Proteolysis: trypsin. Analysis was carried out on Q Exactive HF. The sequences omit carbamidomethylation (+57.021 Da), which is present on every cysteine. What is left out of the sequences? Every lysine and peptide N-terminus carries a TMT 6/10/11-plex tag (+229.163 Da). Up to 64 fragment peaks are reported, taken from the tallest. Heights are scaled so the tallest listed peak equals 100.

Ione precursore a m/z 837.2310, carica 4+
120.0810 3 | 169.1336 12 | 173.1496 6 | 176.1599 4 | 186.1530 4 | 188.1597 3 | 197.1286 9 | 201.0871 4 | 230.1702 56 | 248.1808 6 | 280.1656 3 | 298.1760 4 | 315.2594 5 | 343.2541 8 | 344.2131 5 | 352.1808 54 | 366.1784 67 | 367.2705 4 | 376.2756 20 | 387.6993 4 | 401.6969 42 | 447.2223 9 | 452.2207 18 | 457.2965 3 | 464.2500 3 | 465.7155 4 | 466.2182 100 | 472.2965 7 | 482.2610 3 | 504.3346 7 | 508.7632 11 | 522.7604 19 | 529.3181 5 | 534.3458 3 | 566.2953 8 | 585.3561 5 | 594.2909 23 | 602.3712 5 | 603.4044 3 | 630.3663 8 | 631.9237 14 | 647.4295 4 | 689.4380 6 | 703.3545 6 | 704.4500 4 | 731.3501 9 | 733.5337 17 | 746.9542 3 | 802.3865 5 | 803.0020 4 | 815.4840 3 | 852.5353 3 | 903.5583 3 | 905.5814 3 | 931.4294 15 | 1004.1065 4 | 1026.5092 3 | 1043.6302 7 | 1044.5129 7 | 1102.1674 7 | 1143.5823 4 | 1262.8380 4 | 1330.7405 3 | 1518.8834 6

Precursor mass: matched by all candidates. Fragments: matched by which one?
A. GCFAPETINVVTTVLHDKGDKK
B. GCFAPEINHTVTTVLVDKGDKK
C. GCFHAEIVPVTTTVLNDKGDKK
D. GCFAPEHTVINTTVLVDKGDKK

It's C: GCFHAEIVPVTTTVLNDKGDKK. Matches among the b and y ions: 9 for A, 9 for B, 23 for C and 9 for D.

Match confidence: 0.99
Explained peaks: 376.28: y1; 733.53: y2; 367.27: y2++; 905.58: y4; 1262.84: y5; 631.92: y5++; 689.44: y6++; 803.00: y8++; 852.54: y9++; 602.37: y10+++; 1004.11: y12++; 1102.17: y14++; 447.22: b2; 594.29: b3; 731.35: b4; 366.18: b4++; 802.39: b5; 401.70: b5++; 931.43: b6; 466.22: b6++; 1044.51: b7; 522.76: b7++; 1143.58: b8; 1026.51: b7-H2O; 566.30: a3; 703.35: a4; 169.13: VP-CO internal; 197.13: VP internal; 201.09: AE internal; 280.17: PVT-H2O internal; 298.18: PVT internal; 120.08: imm. F; 230.17: whole tag